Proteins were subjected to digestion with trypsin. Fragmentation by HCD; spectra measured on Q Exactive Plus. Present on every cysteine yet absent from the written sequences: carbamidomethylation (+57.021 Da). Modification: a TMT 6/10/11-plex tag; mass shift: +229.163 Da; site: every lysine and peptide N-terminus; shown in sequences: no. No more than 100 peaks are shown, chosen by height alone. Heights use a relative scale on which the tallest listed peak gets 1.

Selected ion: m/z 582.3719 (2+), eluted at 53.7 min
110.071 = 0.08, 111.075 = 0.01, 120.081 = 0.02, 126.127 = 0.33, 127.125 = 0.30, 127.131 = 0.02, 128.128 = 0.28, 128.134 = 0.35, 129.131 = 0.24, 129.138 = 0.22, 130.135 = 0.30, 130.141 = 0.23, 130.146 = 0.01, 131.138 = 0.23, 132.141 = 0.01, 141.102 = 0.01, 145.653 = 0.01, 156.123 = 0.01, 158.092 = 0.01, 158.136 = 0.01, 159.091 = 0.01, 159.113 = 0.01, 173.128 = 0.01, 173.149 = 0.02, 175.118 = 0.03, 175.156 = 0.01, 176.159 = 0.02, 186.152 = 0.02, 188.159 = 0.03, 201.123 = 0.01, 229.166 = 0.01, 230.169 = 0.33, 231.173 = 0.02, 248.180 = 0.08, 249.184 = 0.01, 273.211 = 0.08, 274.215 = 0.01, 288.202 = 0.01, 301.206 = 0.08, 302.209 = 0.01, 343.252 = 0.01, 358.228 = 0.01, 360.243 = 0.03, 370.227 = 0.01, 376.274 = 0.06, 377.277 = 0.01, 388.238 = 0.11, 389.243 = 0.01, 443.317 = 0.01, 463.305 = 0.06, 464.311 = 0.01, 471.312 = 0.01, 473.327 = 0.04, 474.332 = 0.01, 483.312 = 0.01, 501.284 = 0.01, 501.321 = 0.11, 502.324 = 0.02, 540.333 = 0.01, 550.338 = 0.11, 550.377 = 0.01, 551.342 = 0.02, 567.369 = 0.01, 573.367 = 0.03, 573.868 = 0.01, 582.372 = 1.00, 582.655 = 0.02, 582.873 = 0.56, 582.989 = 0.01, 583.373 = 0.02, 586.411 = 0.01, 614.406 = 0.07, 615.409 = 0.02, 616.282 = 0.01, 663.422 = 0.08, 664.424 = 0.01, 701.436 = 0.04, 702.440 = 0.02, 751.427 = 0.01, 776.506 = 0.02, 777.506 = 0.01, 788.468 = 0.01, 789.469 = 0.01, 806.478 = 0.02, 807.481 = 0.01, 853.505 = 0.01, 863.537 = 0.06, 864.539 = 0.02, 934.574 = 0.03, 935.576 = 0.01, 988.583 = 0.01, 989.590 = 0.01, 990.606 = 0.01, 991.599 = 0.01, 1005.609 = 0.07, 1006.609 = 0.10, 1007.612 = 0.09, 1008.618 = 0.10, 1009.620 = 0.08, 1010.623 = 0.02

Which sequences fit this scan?
ASLLSSK - very strong

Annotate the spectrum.
reporter ion (126.13); reporter ion (127.13); reporter ion (127.13); reporter ion (128.13); reporter ion (128.13); reporter ion (129.13); reporter ion (129.14); reporter ion (130.14); reporter ion (130.14); reporter ion (130.15); reporter ion (131.14); reporter ion 13C (132.14); int. SL-28 (173.13); int. SL (201.12); intact tag (230.17); intact tag 13C (231.17); a1 (273.21); a1 13C (274.22); b1 (301.21); b1 13C (302.21); a2 (360.24); b2-18 (370.23); y1 (376.27); y1 13C (377.28); b2 (388.24); b2 13C (389.24); y2 (463.31); y2 13C (464.31); a3 (473.33); a3 13C (474.33); b3-18 (483.31); b3 (501.32); b3 13C (502.32); y3 (550.34); y3 13C (551.34); p-18^2 (573.37); p-18^2 13C (573.87); p^2 (582.37); p^2 13C (582.87); p^2 13C2 (583.37); a4 (586.41); b4 (614.41); b4 13C (615.41); y4 (663.42); y4 13C (664.42); b5 (701.44); b5 13C (702.44); y5 (776.51); y5 13C (777.51); b6 (788.47); b6 13C (789.47); y6 (863.54); y6 13C (864.54)

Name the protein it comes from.
DnaJ heat shock protein family (Hsp40) member C13 (Dnajc13, D4AFX7), residues 499 to 505.

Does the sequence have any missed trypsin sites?
There are none.